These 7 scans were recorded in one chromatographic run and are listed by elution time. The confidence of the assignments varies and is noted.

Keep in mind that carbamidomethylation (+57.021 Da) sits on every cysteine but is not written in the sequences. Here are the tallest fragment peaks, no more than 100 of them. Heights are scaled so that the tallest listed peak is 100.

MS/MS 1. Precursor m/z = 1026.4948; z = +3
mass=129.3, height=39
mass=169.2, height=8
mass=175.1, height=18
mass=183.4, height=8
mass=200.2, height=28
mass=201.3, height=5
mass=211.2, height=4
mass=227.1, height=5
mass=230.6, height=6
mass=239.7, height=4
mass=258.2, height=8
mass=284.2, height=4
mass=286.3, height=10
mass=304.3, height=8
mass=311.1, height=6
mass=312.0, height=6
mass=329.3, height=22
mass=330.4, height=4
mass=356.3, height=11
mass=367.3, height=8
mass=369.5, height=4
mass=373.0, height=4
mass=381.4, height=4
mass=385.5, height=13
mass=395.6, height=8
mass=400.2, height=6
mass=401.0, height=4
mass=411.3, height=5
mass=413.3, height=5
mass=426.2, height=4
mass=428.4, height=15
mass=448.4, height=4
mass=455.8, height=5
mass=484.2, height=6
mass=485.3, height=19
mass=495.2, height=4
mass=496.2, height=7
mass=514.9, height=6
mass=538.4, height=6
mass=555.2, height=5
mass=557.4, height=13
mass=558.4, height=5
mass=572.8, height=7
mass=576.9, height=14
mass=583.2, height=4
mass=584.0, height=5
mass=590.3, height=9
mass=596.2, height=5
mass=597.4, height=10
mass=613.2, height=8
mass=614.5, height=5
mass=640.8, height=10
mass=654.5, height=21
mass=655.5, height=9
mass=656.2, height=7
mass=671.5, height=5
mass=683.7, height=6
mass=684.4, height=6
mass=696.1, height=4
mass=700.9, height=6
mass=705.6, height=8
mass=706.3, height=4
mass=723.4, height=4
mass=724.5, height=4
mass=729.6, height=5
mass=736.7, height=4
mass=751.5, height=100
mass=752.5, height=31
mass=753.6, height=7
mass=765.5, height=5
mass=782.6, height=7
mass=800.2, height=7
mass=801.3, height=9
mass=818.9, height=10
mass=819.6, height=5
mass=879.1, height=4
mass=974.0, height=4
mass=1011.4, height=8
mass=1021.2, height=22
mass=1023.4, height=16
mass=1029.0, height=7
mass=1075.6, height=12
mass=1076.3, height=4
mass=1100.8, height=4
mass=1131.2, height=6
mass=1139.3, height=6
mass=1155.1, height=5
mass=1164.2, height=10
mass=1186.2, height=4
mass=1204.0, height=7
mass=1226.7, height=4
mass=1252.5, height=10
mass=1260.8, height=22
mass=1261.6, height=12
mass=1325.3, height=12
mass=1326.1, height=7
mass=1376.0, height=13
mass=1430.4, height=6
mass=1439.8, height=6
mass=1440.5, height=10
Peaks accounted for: 175.1: y1, 200.2: b2, 286.3: y2-H2O, 304.3: y2, 329.3: b3, 411.3: b4-NH3, 428.4: b4, 557.4: b5, 558.4: b5 isotope, 597.4: y5, 654.5: y6, 655.5: y6 isotope, 671.5: b6, 705.6: y13++, 751.5: y7, 752.5: y7 isotope, 818.9: y15++, 1023.4: y10, 1139.3: y21++, 1260.8: y23++, 1325.3: y24++
What it could be:
1) AKEVENEQTPVSEPEEEKGSQPGPPVER with an M+1 precursor	possible
2) AKEVENEQTPVSEPEEEKGSQ[Deamidated]PGPPVER	unlikely

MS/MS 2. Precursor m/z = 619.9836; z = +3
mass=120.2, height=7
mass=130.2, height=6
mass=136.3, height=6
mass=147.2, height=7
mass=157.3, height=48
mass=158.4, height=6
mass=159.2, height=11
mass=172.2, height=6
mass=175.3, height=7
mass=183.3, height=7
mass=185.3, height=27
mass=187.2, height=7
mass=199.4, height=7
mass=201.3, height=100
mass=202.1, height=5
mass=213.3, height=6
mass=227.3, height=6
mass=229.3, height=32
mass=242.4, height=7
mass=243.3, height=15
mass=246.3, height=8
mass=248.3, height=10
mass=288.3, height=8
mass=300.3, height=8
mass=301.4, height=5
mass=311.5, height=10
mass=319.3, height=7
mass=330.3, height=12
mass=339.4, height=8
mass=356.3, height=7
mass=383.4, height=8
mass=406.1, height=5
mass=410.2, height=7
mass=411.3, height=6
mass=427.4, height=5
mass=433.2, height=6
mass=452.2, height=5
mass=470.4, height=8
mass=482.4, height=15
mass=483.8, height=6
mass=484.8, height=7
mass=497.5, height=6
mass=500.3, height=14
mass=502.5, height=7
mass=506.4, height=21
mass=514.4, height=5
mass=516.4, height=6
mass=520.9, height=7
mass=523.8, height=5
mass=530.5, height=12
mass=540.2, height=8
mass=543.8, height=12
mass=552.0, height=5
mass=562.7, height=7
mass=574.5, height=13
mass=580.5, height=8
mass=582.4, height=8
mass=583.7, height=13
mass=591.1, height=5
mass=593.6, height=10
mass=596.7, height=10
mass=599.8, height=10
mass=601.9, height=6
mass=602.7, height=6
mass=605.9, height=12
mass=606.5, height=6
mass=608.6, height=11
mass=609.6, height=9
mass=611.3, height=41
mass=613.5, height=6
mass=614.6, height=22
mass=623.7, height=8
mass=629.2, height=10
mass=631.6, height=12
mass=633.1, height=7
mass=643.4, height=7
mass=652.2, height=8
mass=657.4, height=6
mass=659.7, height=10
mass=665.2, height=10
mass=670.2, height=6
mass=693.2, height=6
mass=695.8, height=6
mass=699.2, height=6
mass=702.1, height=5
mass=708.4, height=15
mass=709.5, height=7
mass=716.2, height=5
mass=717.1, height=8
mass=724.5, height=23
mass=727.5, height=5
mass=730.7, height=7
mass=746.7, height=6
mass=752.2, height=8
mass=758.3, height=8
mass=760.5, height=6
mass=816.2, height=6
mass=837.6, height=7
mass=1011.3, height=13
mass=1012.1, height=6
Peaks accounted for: 120.2: immonium F, 157.3: a2 or y1-H2O, 159.2: immonium W, 175.3: y1, 185.3: b2, 229.3: y2-NH3, 242.4: b3, 246.3: y2, 356.3: b4, 383.4: y3, 427.4: b5, 530.5: y4, 574.5: y9++, 596.7: y15+++, 631.6: y5, 665.2: b12++, 760.5: y6, 837.6: y14++
What it could be:
1) AIGNALK[Carbamyl]SWNETFHAR	probable

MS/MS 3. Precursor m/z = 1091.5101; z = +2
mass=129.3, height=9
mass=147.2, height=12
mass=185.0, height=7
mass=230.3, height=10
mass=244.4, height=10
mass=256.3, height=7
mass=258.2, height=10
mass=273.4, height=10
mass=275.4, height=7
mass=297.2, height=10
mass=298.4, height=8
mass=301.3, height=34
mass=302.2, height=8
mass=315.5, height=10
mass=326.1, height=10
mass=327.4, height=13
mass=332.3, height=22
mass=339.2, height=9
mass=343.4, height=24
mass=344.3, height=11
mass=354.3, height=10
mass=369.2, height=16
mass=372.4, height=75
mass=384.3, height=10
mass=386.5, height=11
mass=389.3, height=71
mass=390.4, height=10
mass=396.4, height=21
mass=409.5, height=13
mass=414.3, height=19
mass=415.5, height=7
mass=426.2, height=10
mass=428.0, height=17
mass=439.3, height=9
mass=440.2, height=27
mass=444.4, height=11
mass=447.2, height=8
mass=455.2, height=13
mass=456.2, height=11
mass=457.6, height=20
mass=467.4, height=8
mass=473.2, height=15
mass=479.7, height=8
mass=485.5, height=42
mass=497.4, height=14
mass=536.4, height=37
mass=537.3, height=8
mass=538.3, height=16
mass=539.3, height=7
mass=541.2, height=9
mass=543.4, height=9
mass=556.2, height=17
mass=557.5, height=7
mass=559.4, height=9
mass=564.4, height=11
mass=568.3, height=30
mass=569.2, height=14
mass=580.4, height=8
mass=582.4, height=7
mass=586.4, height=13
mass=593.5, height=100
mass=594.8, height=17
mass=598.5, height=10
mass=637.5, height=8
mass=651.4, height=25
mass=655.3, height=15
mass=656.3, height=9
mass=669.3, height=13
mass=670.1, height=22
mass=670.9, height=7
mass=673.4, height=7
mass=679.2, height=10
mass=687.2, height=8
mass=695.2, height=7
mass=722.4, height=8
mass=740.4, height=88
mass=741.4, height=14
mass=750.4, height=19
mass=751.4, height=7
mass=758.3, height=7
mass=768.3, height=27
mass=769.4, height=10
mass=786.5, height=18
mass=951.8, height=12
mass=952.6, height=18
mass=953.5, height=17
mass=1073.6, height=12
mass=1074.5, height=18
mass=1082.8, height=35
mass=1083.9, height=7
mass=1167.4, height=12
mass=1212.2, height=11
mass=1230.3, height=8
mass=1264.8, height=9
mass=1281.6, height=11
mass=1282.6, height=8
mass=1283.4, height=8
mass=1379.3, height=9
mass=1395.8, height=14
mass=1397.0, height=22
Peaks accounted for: 147.2: y1, 258.2: y2-NH3, 275.4: y2, 332.3: y3, 389.3: y4, 390.4: y4 isotope, 396.4: b5-H2O, 414.3: b5, 415.5: b5 isotope, 467.4: b6-H2O, 485.5: b6, 536.4: y5, 537.3: y5 isotope, 568.3: b7-H2O, 569.2: b7-H2O isotope, 586.4: b7, 593.5: y6, 740.4: y7, 741.4: y7 isotope, 786.5: b9, 952.6: y9, 1082.8: prec-H2O++
What it could be:
1) IGGDAATTVNN[Deamidated]NTPDFGFGGQK	possible
2) IGGDAATTVN[Deamidated]NNTPDFGFGGQK	unlikely
3) IGGDAATTVNNNTPDFGFGGQK with an M+1 precursor	unlikely
4) IGGDAATTVNNN[Deamidated]TPDFGFGGQK	unlikely

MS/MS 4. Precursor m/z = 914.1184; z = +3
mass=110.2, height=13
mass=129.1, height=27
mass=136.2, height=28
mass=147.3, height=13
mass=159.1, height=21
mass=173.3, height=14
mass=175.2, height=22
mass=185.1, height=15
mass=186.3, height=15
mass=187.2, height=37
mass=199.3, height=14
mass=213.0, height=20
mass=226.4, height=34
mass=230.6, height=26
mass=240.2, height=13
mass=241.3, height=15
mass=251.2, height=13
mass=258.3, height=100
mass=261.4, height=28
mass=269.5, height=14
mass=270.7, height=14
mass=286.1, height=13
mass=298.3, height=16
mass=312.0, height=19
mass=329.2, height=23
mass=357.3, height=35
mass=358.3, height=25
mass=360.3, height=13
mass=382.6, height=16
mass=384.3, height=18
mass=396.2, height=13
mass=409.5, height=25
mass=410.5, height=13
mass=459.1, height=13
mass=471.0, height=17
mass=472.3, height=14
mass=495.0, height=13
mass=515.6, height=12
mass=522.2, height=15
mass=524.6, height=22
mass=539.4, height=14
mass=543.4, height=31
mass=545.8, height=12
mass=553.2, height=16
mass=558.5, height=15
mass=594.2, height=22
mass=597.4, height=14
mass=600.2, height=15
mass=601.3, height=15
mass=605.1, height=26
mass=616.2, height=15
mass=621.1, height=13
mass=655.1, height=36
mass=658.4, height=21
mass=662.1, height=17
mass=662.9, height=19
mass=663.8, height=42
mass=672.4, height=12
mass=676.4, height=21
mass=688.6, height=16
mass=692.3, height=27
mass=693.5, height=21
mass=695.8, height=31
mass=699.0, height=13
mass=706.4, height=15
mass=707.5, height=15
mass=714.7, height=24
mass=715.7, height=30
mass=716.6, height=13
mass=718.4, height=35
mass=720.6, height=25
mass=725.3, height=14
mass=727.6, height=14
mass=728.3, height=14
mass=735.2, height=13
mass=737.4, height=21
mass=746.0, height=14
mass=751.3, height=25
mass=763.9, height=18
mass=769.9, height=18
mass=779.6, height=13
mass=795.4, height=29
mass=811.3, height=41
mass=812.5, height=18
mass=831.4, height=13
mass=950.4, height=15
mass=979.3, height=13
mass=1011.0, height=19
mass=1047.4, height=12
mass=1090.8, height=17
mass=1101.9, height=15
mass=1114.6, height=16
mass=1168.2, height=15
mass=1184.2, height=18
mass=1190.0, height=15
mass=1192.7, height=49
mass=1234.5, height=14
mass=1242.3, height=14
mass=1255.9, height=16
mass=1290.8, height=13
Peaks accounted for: none
What it could be: unassigned

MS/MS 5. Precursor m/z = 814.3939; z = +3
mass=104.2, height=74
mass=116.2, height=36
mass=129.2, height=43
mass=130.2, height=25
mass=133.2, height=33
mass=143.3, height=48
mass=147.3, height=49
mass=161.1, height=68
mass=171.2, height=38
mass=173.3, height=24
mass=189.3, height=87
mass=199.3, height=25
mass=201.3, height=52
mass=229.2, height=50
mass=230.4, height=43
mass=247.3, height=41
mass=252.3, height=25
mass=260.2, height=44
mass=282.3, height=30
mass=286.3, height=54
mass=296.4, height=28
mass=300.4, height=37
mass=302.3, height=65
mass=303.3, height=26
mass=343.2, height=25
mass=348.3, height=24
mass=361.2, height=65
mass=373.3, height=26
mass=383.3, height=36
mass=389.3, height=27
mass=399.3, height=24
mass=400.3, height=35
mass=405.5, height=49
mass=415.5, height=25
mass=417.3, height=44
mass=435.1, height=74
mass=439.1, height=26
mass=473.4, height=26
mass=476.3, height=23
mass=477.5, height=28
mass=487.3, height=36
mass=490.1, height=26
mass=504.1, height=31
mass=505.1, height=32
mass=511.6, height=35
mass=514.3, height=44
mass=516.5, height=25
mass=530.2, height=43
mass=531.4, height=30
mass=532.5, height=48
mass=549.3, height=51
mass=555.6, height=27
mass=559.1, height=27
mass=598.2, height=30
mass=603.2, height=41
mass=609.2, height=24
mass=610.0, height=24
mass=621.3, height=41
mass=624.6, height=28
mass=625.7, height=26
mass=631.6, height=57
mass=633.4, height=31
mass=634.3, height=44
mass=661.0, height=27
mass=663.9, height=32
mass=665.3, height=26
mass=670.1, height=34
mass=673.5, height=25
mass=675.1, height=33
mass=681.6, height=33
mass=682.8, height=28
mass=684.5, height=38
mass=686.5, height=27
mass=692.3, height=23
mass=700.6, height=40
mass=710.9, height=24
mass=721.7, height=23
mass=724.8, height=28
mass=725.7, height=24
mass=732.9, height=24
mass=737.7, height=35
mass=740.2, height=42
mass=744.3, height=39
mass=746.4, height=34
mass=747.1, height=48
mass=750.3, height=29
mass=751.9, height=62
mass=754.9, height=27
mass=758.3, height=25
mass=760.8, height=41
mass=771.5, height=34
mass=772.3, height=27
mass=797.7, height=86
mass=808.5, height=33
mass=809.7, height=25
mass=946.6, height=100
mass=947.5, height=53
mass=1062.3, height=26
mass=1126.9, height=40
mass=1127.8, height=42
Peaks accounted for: 104.2: immonium M, 147.3: y1, 161.1: a2, 189.3: b2, 260.2: y2, 373.3: y3, 435.1: b4, 549.3: b5, 631.6: y16+++, 634.3: y5, 682.8: y11++, 746.4: y12++, 771.5: y6, 808.5: prec-H2O+++, 946.6: y16++, 1126.9: y19++
What it could be:
1) STMDNPTTTQYANLMHNFILK with an M+1 precursor	probable

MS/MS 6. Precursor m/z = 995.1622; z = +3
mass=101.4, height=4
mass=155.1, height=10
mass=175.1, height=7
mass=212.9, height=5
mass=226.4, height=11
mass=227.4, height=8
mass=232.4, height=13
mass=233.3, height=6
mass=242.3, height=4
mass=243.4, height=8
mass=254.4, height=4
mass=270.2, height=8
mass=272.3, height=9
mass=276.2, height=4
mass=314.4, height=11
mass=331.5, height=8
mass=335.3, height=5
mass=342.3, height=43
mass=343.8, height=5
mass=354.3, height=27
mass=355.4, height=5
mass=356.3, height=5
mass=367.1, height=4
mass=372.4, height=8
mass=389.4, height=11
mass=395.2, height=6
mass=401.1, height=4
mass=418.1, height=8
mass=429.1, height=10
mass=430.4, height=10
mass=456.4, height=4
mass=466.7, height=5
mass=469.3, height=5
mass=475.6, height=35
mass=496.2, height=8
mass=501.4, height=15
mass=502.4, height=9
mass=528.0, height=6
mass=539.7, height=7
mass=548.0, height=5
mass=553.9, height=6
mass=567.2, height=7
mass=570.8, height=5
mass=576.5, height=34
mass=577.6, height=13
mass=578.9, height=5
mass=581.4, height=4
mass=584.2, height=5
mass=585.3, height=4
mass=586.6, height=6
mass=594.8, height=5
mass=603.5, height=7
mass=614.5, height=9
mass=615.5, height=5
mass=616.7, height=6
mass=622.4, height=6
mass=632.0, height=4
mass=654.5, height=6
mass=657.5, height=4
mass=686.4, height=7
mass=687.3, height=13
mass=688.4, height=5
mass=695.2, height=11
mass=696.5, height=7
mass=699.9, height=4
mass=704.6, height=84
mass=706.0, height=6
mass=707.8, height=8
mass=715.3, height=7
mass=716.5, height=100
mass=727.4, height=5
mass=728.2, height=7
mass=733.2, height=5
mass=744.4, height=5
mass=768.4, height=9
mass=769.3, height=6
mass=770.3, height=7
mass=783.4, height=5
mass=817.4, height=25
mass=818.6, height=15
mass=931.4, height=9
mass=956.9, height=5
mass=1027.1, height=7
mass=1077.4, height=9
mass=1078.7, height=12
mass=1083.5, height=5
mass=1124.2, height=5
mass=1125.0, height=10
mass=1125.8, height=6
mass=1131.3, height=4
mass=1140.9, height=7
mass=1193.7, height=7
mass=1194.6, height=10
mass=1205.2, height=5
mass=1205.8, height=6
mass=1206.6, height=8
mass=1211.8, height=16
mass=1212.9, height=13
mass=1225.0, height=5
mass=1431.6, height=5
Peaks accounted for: 232.4: y2, 254.4: b3-H2O, 272.3: b3, 314.4: y3-NH3, 331.5: y3, 475.6: y5, 576.5: y6, 577.6: y6 isotope, 614.5: b6-NH3, 704.6: y7, 1205.8: y11, 1211.8: b11, 1212.9: b11 isotope
What it could be:
1) GLTMLDHEQVSPEDPGAQFLIQTGSVGR with an M+1 precursor	possible
2) GLTMLDHEQVSPEDPGAQ[Deamidated]FLIQTGSVGR	unlikely

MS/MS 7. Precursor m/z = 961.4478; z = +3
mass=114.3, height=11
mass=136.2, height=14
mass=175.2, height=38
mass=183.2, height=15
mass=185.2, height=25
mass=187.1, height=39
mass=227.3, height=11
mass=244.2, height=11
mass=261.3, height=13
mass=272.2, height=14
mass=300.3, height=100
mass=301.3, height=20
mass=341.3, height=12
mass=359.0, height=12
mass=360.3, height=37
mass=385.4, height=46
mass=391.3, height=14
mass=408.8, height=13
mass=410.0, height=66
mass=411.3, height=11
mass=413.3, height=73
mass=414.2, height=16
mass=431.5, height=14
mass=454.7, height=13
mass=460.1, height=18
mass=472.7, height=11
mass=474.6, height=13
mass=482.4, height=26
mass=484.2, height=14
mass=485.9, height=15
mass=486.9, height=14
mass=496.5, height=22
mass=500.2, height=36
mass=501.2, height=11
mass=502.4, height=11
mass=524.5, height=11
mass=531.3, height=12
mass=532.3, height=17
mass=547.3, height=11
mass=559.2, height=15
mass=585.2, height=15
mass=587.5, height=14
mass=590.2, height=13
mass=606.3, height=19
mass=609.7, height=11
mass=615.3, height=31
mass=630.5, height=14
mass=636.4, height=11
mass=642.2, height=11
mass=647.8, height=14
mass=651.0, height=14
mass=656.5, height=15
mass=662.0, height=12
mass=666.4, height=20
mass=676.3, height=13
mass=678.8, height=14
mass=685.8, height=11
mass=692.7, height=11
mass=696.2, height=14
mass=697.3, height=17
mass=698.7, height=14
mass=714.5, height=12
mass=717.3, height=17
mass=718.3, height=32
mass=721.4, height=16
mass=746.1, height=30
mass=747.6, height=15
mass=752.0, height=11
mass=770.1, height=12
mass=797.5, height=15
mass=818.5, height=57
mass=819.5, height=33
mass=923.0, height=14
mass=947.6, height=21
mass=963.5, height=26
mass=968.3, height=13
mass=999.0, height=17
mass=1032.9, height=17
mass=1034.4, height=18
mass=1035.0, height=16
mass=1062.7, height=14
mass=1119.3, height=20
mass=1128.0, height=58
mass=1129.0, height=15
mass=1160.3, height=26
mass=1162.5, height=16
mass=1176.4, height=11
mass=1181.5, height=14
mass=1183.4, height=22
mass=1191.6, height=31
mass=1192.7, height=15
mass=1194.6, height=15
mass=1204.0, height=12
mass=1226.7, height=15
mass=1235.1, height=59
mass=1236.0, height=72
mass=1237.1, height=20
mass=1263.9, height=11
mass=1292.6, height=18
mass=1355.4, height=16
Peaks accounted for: none
What it could be: not identified

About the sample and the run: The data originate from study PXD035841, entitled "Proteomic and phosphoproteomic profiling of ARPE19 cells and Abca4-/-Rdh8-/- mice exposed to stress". The study's record names Homo sapiens and Mus musculus. Experimental condition: genotype: Abca4-/-Rdh8-/- double knockout; material: retina. Digestion protease: trypsin. Instrument = Orbitrap Fusion Lumos; fragmentation = HCD. Fragment tolerance: 0.5 m/z.